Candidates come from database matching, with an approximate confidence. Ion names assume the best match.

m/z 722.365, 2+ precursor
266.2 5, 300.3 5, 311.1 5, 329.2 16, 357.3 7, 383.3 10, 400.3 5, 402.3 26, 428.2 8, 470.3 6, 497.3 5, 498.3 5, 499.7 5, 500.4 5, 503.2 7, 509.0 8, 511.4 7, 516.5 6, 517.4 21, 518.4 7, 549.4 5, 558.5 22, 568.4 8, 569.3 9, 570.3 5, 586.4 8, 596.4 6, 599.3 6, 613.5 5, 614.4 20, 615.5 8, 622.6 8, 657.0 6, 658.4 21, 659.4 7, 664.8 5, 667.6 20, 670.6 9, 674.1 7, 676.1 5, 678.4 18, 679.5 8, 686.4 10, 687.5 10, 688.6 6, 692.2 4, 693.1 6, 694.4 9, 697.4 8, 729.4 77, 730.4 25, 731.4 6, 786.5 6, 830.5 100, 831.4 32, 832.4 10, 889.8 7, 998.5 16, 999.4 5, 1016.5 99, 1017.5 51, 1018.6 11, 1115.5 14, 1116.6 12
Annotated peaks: 402.3 -> y3, 517.4 -> y4, 729.4 -> y6, 830.5 -> y7, 1016.5 -> y8, 509.0 -> y8++, 1115.5 -> y9, 558.5 -> y9++, 658.4 -> y11++, 329.2 -> b4, 428.2 -> b5, 614.4 -> b6, 998.5 -> y8-H2O, 311.1 -> b4-H2O, 596.4 -> b6-H2O, 697.4 -> b7-H2O, 400.3 -> a5, 518.4 -> y4 13C, 615.5 -> b6 13C, 730.4 -> y6 13C, 831.4 -> y7 13C, 1017.5 -> y8 13C, 1116.6 -> y9 13C
Leading candidate: AGAEVWTPDDKVR (confidence 99%)
Modifications: none; Calculated mass: 1442.7154 Da; Bonds covered: 7 of 12; Protein: Putative 2-aminoethylphosphonate:pyruvateaminotransferase-likeprotein,putative (TCDM_03984, V5DIW5); Residues: 124-136; Species: Trypanosoma cruzi; Observed mass: 1442.715 Da; Order taken from the database: A1-G2, A3-E4, P8-D9, K11-R13

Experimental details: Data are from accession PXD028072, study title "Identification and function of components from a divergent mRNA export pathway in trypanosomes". The specimen is from Trypanosoma cruzi Dm28c. The study looks for protein interactors of the mRNA export factors TcSub2 and TceIF4AIII in Trypanosoma cruzi, to find new parts of the trypanosome mRNA maturation and export machinery. Each bait purification is paired with a wild-type control purification. Conditions of this sample: strain: Dm28c; genotype: wild type. Digestion of the proteins employed trypsin. Data acquired on LTQ Orbitrap XL ETD. Low-resolution MS/MS; allow 0.5 m/z on fragment masses.